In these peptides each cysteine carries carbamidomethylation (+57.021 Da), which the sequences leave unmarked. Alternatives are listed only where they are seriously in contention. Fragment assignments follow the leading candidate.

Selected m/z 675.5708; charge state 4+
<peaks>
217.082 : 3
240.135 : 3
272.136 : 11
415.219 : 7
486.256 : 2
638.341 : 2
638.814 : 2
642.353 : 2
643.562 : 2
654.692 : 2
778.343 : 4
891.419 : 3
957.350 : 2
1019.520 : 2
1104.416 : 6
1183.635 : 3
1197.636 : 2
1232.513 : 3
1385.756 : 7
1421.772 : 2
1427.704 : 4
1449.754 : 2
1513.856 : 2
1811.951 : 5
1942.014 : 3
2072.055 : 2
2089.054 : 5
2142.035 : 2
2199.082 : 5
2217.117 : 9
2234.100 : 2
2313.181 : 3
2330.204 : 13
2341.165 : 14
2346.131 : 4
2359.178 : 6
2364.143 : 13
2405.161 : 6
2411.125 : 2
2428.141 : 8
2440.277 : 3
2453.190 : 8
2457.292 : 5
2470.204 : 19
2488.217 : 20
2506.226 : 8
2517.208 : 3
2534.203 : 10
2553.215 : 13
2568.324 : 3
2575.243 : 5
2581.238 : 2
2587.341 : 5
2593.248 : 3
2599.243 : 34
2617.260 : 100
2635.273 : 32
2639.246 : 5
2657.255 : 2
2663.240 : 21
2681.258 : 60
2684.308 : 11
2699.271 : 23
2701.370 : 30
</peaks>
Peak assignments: 2699.271 [p]; 2488.217 [b20-CH4SO]; 2364.143 [y19-CH4SO]; 272.136 [b2]; 2534.203 [b20-H2O]; 2428.141 [y19]; 2405.161 [b19-H2O]; 1104.416 [y9]; 2359.178 [b19-CH4SO]; 1232.513 [y10]; 1449.754 [b11-H2O]; 2411.125 [y19-NH3]; 957.350 [y8]
Interpretation: RDRRIYANM[Oxidation]FKKFAEQDAKEE and a calcium ion in place of two protons (+37.947 Da), position not fixed by the fragments
Est. probability: 40%
Neutral mass: 2698.254 Da

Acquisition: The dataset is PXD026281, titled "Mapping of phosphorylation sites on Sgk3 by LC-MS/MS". Organism: Homo sapiens. Peptides were produced with Glu-C as the protease. Spectra from Q Exactive. Processing: isotope clusters collapsed and converted to charge 1; other peaks left as measured.